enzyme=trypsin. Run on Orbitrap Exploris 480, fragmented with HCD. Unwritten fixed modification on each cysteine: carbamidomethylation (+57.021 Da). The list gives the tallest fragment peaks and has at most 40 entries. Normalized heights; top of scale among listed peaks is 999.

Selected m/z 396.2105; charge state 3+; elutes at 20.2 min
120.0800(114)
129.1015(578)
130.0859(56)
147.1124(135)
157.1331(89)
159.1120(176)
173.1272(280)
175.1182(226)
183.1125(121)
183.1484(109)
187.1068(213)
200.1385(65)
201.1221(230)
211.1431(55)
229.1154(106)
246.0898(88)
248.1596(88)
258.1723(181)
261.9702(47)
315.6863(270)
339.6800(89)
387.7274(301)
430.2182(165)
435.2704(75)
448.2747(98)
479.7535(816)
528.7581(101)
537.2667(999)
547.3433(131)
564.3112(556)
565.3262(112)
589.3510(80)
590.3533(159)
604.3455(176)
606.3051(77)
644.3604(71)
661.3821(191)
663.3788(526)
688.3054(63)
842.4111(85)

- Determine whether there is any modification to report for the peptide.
  No.

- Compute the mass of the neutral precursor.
  Neutral mass = 3 × (m/z − 1.00728) = 1185.610 Da.

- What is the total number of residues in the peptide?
  Its length is 10 residues.

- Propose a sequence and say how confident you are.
  LDVNDDRLAR (almost certain)

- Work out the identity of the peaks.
  y1 (175.1182) | a2 (201.1221) | b2 (229.1154) | y4^2+ (258.1723) | y5^2+ (315.6863) | y7^2+ (430.2182) | y8^2+ (479.7535) | y9-NH3^2+ (528.7581) | y9^2+ (537.2667) | y7-NH3 (842.4111)

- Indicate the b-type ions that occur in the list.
  b2.

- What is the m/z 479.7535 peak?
  You are looking at y8^2+ at m/z 479.7535, which corresponds to the last 8 residues (VNDDRLAR), charge 2+.

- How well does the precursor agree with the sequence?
  Theoretical m/z = 396.2107, thus error = -0.4 ppm.